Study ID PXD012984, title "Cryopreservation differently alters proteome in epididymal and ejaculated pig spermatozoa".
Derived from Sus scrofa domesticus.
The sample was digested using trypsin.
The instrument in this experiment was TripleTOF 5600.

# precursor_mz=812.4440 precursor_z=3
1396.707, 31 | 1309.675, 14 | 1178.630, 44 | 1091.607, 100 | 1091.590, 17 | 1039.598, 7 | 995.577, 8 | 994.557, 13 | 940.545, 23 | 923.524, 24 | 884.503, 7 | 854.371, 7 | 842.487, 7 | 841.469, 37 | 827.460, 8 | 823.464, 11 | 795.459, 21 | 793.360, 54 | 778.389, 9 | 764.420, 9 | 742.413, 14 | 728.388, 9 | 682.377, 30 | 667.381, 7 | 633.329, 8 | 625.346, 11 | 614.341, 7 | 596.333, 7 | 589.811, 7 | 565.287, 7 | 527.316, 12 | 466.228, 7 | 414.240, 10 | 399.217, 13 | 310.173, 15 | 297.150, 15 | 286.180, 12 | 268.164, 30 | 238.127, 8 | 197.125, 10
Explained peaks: 197.125 -> b2-H2O, 268.164 -> b3-H2O, 286.180 -> b3, 310.173 -> y2, 527.316 -> b5, 589.811 -> y11++, 596.333 -> b6-H2O, 614.341 -> b6, 625.346 -> y5, 667.381 -> b7-H2O, 682.377 -> y6, 742.413 -> b8, 795.459 -> y7, 823.464 -> b9-H2O, 841.469 -> b9, 923.524 -> y8, 940.545 -> b10, 994.557 -> y9, 1039.598 -> b11, 1091.607 -> y10, 1178.630 -> y11, 1309.675 -> y12, 1396.707 -> y13
Candidates, best first:
1. ITALQSAGVVVSMSPAQLGTTIYK [99%]
Molecular formula: C108H183N27O34S | Monoisotopic mass: 2434.3141 Da | Intensity explained: 71% | Cleavages seen: 16 of 23 | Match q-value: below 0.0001 | From protein: Succinate--CoA ligase [ADP/GDP-forming] subunit alpha, mitochondrial (SUCLG1, O19069) | Species: Sus scrofa